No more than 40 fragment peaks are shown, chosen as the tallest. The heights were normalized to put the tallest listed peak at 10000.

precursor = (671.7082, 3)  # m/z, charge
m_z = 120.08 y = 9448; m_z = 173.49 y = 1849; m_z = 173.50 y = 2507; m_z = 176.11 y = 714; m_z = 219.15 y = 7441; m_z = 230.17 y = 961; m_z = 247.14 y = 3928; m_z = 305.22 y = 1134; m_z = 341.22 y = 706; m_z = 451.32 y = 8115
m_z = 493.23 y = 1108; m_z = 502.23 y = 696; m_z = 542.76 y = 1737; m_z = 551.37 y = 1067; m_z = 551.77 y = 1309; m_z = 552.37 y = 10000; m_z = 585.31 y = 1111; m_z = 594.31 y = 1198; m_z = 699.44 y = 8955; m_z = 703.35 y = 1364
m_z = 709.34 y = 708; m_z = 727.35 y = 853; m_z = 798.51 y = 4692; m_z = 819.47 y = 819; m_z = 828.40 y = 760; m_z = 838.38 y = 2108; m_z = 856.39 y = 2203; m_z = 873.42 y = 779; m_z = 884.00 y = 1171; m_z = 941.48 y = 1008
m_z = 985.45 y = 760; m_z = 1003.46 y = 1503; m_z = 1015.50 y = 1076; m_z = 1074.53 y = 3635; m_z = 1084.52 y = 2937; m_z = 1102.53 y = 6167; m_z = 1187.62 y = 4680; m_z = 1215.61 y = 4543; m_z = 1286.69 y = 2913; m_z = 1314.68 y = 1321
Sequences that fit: {"VFEGNRPTNSIVFTK[+304.2071]": "99%"}
PTMs: a TMTpro tag on K15 | Formula: C85[13C]7H146N22[15N]2O26 | Matched intensity: 80% | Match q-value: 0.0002 | Protein match: Glucose-6-phosphate isomerase (Gpi, P06745) | Species: Mus musculus | Neutral mass: 2012.103 Da | Stretches of unproven order: V1-F2, G4-R6, P7-N9
Labelled peaks:
imm(F): 120.08
a2: 219.15
b2: 247.14
intact tag: 305.22
y3-H2O^2+: 341.22
y1: 451.32
b10-H2O^2+: 542.76
b10^2+: 551.77
y2: 552.37
y3: 699.44
b6: 703.35
y4: 798.51
y12^2+: 819.47
y13^2+: 884.00
b9: 1015.50
a10: 1074.53
b10-H2O: 1084.52
b10: 1102.53
a11: 1187.62
b11: 1215.61
a12: 1286.69
b12: 1314.68

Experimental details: The sample analysed here came from Mus musculus. The enzyme used for digestion was trypsin. Instrument: Orbitrap Fusion (fragmentation by HCD).